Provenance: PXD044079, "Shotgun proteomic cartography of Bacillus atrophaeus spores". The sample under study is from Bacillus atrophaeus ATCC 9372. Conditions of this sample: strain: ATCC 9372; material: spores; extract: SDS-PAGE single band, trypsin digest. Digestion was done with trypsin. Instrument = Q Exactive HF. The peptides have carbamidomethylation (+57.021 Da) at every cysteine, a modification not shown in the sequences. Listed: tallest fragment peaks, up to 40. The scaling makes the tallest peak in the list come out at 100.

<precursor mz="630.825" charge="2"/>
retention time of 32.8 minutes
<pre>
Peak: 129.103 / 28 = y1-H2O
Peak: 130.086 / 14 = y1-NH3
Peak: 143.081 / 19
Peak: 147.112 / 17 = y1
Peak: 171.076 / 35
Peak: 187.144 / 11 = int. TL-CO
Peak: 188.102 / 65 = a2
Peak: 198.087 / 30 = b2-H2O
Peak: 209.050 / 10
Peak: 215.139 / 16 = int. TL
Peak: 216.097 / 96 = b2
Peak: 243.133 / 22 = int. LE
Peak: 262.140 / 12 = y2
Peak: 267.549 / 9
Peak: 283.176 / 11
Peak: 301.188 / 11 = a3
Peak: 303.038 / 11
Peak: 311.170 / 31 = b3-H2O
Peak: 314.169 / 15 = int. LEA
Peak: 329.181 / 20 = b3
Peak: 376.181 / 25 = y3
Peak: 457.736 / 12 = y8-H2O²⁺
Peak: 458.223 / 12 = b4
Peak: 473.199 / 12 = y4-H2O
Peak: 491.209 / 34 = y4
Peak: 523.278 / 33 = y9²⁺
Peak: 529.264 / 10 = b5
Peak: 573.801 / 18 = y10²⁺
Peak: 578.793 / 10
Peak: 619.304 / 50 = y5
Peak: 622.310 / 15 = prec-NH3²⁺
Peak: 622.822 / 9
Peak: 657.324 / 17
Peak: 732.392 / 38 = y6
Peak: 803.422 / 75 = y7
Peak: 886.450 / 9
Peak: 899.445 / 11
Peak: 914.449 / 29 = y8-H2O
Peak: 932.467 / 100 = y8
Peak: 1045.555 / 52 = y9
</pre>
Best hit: NTLEAIKDNDK (99%)
PTMs: none
Elemental formula: C52H89N15O21
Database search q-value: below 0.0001
Order taken from the database: none